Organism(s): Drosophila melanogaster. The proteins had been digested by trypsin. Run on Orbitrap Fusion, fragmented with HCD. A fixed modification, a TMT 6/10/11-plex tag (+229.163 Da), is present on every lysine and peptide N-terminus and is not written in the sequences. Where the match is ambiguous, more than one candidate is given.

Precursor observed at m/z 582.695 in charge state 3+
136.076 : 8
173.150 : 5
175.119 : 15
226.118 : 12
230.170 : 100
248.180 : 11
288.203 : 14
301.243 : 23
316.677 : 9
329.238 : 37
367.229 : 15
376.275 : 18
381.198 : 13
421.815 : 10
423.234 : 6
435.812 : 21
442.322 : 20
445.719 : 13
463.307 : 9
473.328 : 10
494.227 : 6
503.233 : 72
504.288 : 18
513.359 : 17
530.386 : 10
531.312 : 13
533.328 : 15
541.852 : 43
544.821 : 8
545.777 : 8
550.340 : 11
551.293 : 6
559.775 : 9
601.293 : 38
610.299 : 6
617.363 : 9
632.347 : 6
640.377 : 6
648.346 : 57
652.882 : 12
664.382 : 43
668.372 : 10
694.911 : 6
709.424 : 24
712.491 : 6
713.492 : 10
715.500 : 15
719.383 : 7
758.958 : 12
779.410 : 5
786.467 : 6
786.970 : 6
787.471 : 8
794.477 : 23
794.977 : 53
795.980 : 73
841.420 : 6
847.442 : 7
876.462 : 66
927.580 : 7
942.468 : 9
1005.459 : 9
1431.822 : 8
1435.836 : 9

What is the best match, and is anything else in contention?
VLAKPDNSSK
Assignment confidence: very high, 99%

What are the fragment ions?
| m/z | ion |
|---|---|
| 230.170 | cleaved tag |
| 301.243 | a1 |
| 329.238 | b1 |
| 376.275 | y1 |
| 435.812 | b4(2+) |
| 442.322 | b2 |
| 463.307 | y2 |
| 513.359 | b3 |
| 541.852 | b6(2+) |
| 550.340 | y3 |
| 617.363 | y7(2+) |
| 652.882 | y8(2+) |
| 664.382 | y4 |
| 709.424 | y9(2+) |
| 779.410 | y5 |
| 876.462 | y6 |